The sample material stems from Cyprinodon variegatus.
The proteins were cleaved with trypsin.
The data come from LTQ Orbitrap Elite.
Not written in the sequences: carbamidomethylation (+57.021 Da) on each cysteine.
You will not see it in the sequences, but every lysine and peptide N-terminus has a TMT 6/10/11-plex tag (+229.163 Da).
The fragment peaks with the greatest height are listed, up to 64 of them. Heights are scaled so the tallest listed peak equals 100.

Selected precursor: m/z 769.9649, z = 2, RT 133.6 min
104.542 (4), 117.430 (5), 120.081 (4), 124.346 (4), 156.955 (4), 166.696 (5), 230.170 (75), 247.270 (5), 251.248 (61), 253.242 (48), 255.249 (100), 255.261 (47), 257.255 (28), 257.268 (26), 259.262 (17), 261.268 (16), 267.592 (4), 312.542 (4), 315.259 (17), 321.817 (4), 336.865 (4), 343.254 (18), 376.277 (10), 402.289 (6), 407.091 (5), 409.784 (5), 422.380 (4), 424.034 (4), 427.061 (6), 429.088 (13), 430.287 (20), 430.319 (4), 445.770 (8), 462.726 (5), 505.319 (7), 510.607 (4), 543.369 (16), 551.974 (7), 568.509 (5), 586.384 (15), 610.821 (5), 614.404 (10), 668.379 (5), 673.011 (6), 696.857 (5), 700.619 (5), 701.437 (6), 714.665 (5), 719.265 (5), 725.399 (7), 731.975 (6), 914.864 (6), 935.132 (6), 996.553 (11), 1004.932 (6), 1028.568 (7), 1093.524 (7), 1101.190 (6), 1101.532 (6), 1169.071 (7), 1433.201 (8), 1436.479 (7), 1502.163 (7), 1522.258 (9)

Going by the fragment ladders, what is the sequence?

Given a precursor m/z of 769.9649 and a charge of 2+, the neutral mass equals 1537.915 Da.

Here is the y series, read from the C-terminus and starting from water plus a proton (19.018):
y1 376.277: +357.259 = K(+229.16)
y2 505.319: +129.042 = E
y3 668.379: +163.060 = Y
y4 725.399: +57.020 = G
y(n) 996.553: +271.154 = residues not identified by this step
The gap from the last y ion to the whole peptide (MH+) is 542.37, which corresponds to residues not identified by this step

b-ion ladder, read starting at the N-terminus, from a single proton (1.007):
b1 343.254: +342.247 = L/I with the terminal +229.16
b2 430.287: +87.033 = S
b3 543.369: +113.082 = L/I
b4 614.404: +71.035 = A
b5 701.437: +87.033 = S

Between the cleavages of b 701.437 and y 725.399, by the precursor mass: 113.09 = L/I

It matches LSLASLGYEK, which is 1537.912 Da by calculation. The steps do not tell L from I, so the letters chosen there are not shown by the ladders.

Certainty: 99%
Peak identities: tag ion (230.170), a1 (315.259), b1 (343.254), y1 (376.277), a2 (402.289), b2 (430.287), y2 (505.319), b3 (543.369), b4 (614.404), y3 (668.379), b5 (701.437), y4 (725.399), y7 (996.553)